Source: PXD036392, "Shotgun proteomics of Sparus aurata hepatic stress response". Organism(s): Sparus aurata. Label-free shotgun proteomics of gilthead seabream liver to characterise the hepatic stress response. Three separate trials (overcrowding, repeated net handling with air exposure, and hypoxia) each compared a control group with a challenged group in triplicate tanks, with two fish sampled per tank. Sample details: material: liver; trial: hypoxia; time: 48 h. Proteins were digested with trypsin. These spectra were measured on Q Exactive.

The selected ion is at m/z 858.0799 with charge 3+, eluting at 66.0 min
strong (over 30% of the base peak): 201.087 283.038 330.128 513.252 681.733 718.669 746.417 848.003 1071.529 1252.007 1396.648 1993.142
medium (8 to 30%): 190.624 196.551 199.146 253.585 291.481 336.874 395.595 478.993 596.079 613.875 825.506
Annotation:
ion	m/z
y7	746.417
y22^2+	1071.529
b2	201.087
b3	330.128
Peptide call: AEETPGSTGAGDRNEASPVPGQGLFK, 60% or none of these, 40%